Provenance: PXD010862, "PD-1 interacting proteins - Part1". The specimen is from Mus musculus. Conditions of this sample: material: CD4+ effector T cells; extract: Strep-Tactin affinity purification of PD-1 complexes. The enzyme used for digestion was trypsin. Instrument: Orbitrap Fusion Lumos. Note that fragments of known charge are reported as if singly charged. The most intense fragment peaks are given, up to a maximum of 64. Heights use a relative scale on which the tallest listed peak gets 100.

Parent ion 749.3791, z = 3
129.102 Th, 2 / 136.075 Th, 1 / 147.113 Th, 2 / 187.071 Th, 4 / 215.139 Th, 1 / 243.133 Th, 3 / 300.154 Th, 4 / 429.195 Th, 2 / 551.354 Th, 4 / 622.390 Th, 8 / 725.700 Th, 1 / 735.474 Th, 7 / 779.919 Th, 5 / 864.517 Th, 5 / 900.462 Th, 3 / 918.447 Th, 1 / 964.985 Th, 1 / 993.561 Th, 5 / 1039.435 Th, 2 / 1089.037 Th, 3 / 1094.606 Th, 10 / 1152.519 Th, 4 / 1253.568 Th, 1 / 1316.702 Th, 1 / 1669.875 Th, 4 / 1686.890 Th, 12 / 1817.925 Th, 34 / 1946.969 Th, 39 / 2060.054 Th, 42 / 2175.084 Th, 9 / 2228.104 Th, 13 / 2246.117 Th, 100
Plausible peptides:
1) ADLEMQIESLTEELAYLKK plus a sodium ion in place of a proton (+21.982 Da), site not determined - 0.90
Organism: Homo sapiens
Neutral mass: 2245.115 Da
Fragment ions:
- p, 2246.117
- y(17), 2060.054
- y(16), 1946.969
- y(15), 1817.925
- y(14), 1686.890
- y(9), 1094.606
- y(18), 2175.084
- y(5), 622.390
- y(6), 735.474
- y(8), 993.561
- y(7), 864.517
- y(13)^2, 779.919
- y(4), 551.354
- b(10), 1152.519
- y(14)-NH3, 1669.875
- b(3), 300.154
- b(2), 187.071
- internal LE, 243.133
- y(15)-H2O^2, 900.462
- b(4), 429.195
- b(9), 1039.435
- y(1)-H2O, 129.102
- y(1), 147.113
- b(11), 1253.568
- y(18)^3, 725.700
- internal LT, 215.139
- imm Y, 136.075
- y(16)-H2O^2, 964.985